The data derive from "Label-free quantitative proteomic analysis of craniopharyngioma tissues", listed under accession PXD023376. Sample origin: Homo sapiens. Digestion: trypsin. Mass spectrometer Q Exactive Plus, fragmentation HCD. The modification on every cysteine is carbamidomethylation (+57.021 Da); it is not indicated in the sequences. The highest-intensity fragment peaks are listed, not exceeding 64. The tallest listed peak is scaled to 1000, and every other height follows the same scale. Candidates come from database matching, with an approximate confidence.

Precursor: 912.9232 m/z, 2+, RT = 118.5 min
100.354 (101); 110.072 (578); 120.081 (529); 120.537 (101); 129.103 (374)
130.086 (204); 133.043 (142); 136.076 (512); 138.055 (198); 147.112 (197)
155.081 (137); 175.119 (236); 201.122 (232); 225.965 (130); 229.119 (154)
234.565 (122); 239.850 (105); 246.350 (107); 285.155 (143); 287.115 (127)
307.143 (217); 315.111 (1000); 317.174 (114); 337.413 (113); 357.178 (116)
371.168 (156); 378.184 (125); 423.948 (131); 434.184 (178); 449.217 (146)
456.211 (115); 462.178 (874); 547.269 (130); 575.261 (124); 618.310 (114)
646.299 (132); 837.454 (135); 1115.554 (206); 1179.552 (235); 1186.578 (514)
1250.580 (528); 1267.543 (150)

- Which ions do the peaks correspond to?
  120.08 immonium F, 129.10 y1-H2O, 130.09 y1-NH3, 133.04 immonium C(cam), 147.11 y1, 155.08 b2, 201.12 internal-DI-CO, 229.12 internal-DI, 287.12 a3, 307.14 y2, 315.11 b3, 357.18 internal-GADI, 378.18 y3, 434.18 a4, 449.22 y4, 462.18 b4, 547.27 a5, 575.26 b5, 618.31 a6, 646.30 b6, 1115.55 y11-CH4SO, 1179.55 y11, 1186.58 y12-CH4SO, 1250.58 y12

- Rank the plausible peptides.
  PGCFIAGADINM(ox)LAACK
Assignment confidence: 99%
Alternatives: none